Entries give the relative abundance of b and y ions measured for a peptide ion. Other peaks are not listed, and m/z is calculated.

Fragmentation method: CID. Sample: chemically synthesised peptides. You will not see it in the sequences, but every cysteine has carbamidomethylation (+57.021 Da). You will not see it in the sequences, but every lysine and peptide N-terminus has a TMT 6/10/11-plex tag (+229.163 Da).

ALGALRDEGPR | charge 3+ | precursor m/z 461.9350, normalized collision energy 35
175.119 ... 16 [y1]
272.172 ... 5 [y2]
301.207 ... 9 [b1]
329.193 ... 100 [y3]
365.186 ... 3 [y6^2+]
406.271 ... 43 [b6^2+]
414.291 ... 13 [b2]
421.728 ... 3 [y7^2+]
463.785 ... 11 [b7^2+]
471.313 ... 20 [b3]
485.757 ... 7 [y9^2+]
528.306 ... 64 [b8^2+]
542.350 ... 75 [b4]
556.817 ... 59 [b9^2+]
573.263 ... 33 [y5]
605.343 ... 29 [b10^2+]
655.434 ... 19 [b5]

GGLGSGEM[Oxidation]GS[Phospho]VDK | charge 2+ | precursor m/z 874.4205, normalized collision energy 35
287.192 ... 3 [b1]
344.213 ... 6 [b2]
376.276 ... 100 [y1]
457.297 ... 6 [b3]
481.217 ... 1 [y6^2+]
491.303 ... 10 [y2]
514.319 ... 12 [b4]
545.738 ... 4 [y7^2+]
574.249 ... 6 [y8^2+]
590.371 ... 27 [y3]
601.351 ... 10 [b5]
617.765 ... 16 [y9^2+]
646.276 ... 6 [y10^2+]
658.372 ... 15 [b6]
731.328 ... 12 [y12^2+]
757.369 ... 16 [y4]
787.415 ... 31 [b7]
814.391 ... 28 [y5]
934.450 ... 6 [b8]
961.426 ... 6 [y6]
991.472 ... 10 [b9]
1090.469 ... 3 [y7]
1147.490 ... 6 [y8]
1158.470 ... 1 [b10]
1234.522 ... 3 [y9]
1257.538 ... 4 [b11]
1291.544 ... 6 [y10]
1372.565 ... 39 [b12]
1404.628 ... 6 [y11]

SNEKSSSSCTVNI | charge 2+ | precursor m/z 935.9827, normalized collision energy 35
431.245 ... 1 [b2]
546.308 ... 2 [b6^2+]
560.288 ... 4 [b3]
589.825 ... 3 [b7^2+]
633.341 ... 3 [b8^2+]
713.356 ... 11 [b9^2+]
763.880 ... 43 [b10^2+]
777.885 ... 3 [y12^2+]
813.414 ... 57 [b11^2+]
870.435 ... 100 [b12^2+]
917.546 ... 4 [b4]
1004.578 ... 2 [b5]
1091.610 ... 2 [b6]
1178.642 ... 1 [b7]
1265.674 ... 2 [b8]
1311.678 ... 3 [y10]
1425.704 ... 1 [b9]
1526.752 ... 1 [b10]
1625.821 ... 1 [b11]

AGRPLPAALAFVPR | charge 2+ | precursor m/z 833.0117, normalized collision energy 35
272.172 ... 6 [y2]
301.207 ... 5 [b1]
358.229 ... 3 [b2]
371.240 ... 2 [y3]
422.756 ... 1 [y8^2+]
471.282 ... 3 [y9^2+]
482.301 ... 7 [b8^2+]
514.330 ... 21 [b3]
518.309 ... 5 [y4]
538.843 ... 21 [b9^2+]
574.361 ... 78 [b10^2+]
576.350 ... 3 [y11^2+]
589.346 ... 4 [y5]
611.383 ... 4 [b4]
647.895 ... 80 [b11^2+]
654.401 ... 14 [y12^2+]
682.912 ... 7 [y13^2+]
697.430 ... 49 [b12^2+]
702.430 ... 8 [y6]
724.467 ... 15 [b5]
745.956 ... 9 [b13^2+]
773.467 ... 10 [y7]
821.519 ... 3 [b6]
844.504 ... 1 [y8]
892.557 ... 5 [b7]
941.557 ... 16 [y9]
963.594 ... 5 [b8]
1054.641 ... 2 [y10]
1076.678 ... 5 [b9]
1147.715 ... 11 [b10]
1151.693 ... 100 [y11]
1294.783 ... 11 [b11]
1307.795 ... 4 [y12]
1364.816 ... 1 [y13]
1393.852 ... 28 [b12]
1490.905 ... 13 [b13]

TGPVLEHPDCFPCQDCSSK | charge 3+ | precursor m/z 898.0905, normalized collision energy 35
331.218 ... 2 [b1]
376.276 ... 7 [y1]
388.239 ... 2 [b2]
463.308 ... 6 [y2]
482.277 ... 18 [b7^2+]
530.803 ... 2 [b8^2+]
550.340 ... 10 [y3]
557.247 ... 2 [y7^2+]
584.361 ... 10 [b4]
588.317 ... 38 [b9^2+]
605.773 ... 34 [y8^2+]
668.332 ... 30 [b10^2+]
679.308 ... 7 [y9^2+]
697.445 ... 14 [b5]
710.370 ... 36 [y4]
741.866 ... 50 [b11^2+]
759.323 ... 5 [y10^2+]
790.392 ... 4 [b12^2+]
816.836 ... 1 [y11^2+]
825.397 ... 28 [y5]
826.487 ... 56 [b6]
865.363 ... 56 [y12^2+]
870.408 ... 7 [b13^2+]
933.892 ... 6 [y13^2+]
934.437 ... 17 [b14^2+]
953.456 ... 10 [y6]
963.546 ... 85 [b7]
991.951 ... 34 [b15^2+]
998.413 ... 2 [y14^2+]
1054.955 ... 3 [y15^2+]
1071.966 ... 4 [b16^2+]
1113.487 ... 9 [y7]
1115.482 ... 3 [b17^2+]
1153.016 ... 3 [y17^2+]
1175.626 ... 5 [b9]
1181.527 ... 6 [y18^2+]
1210.539 ... 100 [y8]
1335.656 ... 2 [b10]
1357.608 ... 10 [y9]
1482.725 ... 12 [b11]
1517.638 ... 12 [y10]
1632.665 ... 4 [y11]
1729.718 ... 11 [y12]

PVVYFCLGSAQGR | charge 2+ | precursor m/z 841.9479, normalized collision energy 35
327.223 ... 2 [b1]
360.199 ... 2 [y3]
426.291 ... 55 [b2]
431.236 ... 4 [y4]
518.268 ... 6 [y5]
525.360 ... 64 [b3]
575.290 ... 17 [y6]
688.374 ... 69 [y7]
848.404 ... 22 [y8]
995.522 ... 83 [b6]
1108.606 ... 18 [b7]
1158.536 ... 100 [y10]
1165.628 ... 13 [b8]
1252.660 ... 10 [b9]
1257.604 ... 56 [y11]
1323.697 ... 4 [b10]
1356.673 ... 13 [y12]
1451.755 ... 4 [b11]
1508.777 ... 9 [b12]

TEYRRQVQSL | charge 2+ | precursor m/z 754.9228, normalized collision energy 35
331.218 ... 7 [b1]
460.260 ... 38 [b2]
468.267 ... 3 [b5^2+]
525.296 ... 28 [y8^2+]
532.296 ... 7 [b6^2+]
574.320 ... 3 [y5]
581.830 ... 7 [b7^2+]
623.324 ... 14 [b3]
645.859 ... 34 [b8^2+]
689.375 ... 100 [b9^2+]
730.421 ... 17 [y6]
779.425 ... 7 [b4]
935.526 ... 7 [b5]
1049.585 ... 28 [y8]

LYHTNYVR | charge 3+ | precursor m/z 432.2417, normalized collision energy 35
175.119 ... 18 [y1]
274.187 ... 11 [y2]
322.192 ... 80 [b3^2+]
326.674 ... 18 [y5^2+]
343.254 ... 10 [b1]
372.716 ... 70 [b4^2+]
395.204 ... 8 [y6^2+]
437.251 ... 29 [y3]
506.318 ... 100 [b2]
511.269 ... 20 [b6^2+]
551.294 ... 90 [y4]
560.803 ... 15 [b7^2+]
643.377 ... 31 [b3]
652.341 ... 90 [y5]